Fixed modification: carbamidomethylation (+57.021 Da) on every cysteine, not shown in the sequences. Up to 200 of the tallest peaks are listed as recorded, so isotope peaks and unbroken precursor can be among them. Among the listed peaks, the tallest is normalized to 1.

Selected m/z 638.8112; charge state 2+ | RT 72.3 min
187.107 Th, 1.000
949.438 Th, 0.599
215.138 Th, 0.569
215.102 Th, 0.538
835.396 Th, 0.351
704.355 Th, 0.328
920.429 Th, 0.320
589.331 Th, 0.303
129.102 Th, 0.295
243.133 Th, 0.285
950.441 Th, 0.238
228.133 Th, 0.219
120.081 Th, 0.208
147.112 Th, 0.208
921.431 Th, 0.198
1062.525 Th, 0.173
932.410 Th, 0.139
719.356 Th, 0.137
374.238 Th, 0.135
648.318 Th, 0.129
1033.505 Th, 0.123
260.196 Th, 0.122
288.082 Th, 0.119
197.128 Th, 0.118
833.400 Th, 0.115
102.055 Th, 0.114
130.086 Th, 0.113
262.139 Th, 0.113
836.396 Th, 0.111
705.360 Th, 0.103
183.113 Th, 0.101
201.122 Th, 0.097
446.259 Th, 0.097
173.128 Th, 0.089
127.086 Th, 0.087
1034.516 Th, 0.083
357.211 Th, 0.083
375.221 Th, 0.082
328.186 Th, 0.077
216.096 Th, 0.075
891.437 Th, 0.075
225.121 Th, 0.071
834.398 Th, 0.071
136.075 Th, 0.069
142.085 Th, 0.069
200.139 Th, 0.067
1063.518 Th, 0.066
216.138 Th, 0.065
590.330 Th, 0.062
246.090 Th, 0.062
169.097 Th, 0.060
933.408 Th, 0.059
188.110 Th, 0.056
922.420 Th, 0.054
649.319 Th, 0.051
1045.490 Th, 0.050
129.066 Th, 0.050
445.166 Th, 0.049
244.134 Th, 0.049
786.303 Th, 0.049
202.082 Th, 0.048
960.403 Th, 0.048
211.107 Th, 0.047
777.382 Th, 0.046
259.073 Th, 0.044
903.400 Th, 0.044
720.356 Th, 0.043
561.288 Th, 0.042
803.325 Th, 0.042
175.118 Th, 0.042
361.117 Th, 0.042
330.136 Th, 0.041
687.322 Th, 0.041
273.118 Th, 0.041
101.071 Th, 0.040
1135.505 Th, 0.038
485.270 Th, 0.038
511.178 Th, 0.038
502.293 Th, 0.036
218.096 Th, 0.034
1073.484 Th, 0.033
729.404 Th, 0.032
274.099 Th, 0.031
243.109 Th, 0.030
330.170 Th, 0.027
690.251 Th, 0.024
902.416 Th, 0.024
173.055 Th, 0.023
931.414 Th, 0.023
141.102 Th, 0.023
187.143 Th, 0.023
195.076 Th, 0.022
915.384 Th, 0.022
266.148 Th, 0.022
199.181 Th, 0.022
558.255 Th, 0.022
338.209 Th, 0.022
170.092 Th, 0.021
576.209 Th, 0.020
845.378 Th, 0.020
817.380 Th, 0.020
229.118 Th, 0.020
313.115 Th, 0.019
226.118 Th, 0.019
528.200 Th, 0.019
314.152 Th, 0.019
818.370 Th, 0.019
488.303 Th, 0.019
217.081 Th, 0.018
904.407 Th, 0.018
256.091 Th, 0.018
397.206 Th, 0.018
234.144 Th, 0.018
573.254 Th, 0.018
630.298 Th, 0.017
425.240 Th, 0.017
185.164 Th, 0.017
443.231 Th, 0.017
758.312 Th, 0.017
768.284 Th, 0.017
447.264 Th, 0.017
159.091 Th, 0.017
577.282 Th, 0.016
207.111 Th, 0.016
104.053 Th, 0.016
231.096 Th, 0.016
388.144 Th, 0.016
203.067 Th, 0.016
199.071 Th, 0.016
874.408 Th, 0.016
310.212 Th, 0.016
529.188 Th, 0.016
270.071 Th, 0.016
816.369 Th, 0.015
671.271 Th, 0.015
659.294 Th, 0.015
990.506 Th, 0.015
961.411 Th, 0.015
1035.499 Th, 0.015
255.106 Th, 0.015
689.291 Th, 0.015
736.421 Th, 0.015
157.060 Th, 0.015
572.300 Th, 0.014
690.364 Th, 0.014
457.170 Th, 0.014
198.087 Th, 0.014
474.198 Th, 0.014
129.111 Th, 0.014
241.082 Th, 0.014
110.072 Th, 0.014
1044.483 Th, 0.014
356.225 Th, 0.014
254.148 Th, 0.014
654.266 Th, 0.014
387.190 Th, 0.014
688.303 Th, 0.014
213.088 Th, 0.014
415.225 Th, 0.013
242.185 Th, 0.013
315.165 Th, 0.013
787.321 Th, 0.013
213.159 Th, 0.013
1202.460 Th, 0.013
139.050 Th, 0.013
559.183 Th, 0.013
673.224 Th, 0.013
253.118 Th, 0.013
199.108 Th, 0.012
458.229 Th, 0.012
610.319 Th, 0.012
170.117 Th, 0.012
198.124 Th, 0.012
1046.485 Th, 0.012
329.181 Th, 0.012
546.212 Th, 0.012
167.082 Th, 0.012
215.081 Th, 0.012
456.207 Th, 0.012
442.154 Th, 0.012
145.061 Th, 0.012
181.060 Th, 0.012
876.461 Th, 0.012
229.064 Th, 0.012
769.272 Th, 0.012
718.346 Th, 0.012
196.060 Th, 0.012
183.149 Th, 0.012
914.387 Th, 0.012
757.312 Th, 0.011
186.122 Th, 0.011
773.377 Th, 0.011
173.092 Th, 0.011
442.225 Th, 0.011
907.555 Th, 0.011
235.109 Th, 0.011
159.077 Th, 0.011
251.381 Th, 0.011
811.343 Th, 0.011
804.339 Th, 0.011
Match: DVINMDSQNLK (very high, 99%)
Calculated monoisotopic mass: 1275.6129 Da; Precursor mass error: -4.0 ppm; Matched intensity: 49%; Cleavages seen: 9 of 10; Organism: Mytilus edulis; Order not shown by the fragments: D1-V2
What each peak is: 101.071: Q immonium | 104.053: M immonium | 129.102: y1-18 | 130.086: y1-17 | 147.112: y1 | 185.164: int. VI-28 | 187.107: a2 | 188.110: a2+i | 198.087: int. SQ-18 | 200.139: int. IN-28 | 203.067: int. DS | 213.159: int. VI | 215.102: b2 | 216.096: int. SQ | 218.096: int. NM-28 | 228.133: int. IN | 242.185: y2-18 | 243.109: int. QN | 246.090: int. NM | 260.196: y2 | 328.186: b3 | 357.211: y3-17 | 361.117: int. NMD | 374.238: y3 | 442.225: b4 | 445.166: int. DSQN | 474.198: int. INMD | 485.270: y4-17 | 502.293: y4 | 572.300: y5-17 | 589.331: y5 | 590.330: y5+i | 630.298: p-17^2 | 671.271: b6-17 | 704.355: y6 | 705.360: y6+i | 757.312: b7-18 | 817.380: y7-18 | 818.370: y7-17 | 835.396: y7 | 836.396: y7+i | 932.410: y8-17 | 933.408: y8-17+i | 949.438: y8 | 950.441: y8+i | 1045.490: y9-17 | 1046.485: y9-17+i | 1062.525: y9

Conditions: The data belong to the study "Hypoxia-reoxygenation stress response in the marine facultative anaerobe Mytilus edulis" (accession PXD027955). Organism of origin: Mytilus edulis. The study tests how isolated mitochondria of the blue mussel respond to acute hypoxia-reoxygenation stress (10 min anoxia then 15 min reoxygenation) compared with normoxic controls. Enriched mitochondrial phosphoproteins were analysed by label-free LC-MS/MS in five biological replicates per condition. Conditions of this sample: material: digestive gland mitochondria; extract: phosphoprotein enrichment; treatment: normoxic control. Proteolysis: trypsin. The peptides were measured on Q Exactive.